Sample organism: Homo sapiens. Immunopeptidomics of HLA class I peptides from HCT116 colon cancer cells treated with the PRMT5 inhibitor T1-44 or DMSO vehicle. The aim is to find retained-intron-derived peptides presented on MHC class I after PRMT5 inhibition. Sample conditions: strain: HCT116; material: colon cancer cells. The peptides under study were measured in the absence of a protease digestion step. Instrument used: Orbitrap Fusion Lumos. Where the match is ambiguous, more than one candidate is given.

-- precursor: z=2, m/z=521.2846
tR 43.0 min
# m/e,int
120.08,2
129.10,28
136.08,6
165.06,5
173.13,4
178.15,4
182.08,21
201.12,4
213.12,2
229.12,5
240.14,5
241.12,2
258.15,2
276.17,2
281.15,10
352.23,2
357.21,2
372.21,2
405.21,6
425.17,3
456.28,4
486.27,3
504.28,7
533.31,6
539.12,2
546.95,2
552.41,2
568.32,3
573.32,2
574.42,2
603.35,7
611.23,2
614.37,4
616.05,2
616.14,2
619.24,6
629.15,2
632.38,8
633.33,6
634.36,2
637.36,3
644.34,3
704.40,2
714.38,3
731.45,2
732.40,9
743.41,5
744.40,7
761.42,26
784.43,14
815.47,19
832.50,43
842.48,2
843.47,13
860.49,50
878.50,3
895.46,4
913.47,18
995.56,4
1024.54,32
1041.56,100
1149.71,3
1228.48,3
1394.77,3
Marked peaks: 182.08: y1, 281.15: y2, 637.36: y5, 784.43: y6, 913.47: y7, 258.15: b2, 405.21: b3, 533.31: b4, 632.38: b5, 761.42: b6, 860.49: b7, 895.46: y7-H2O, 240.14: b2-H2O, 241.12: b2-NH3, 614.37: b5-H2O, 743.41: b6-H2O, 744.40: b6-NH3, 372.21: b6-H2O++, 842.48: b7-H2O, 843.47: b7-NH3, 832.50: a7, 1041.56: parent, 357.21: int KVE, 456.28: int KVEV, 504.28: int EFKV, 120.08: imm(F), 136.08: imm(Y)
Candidate: KEFKVEVY - confident, 99%
Precursor mass error: +0.4 ppm | Bond coverage: 7 of 7 | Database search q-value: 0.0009 | Organism: Homo sapiens | Residues whose order the peaks leave open: none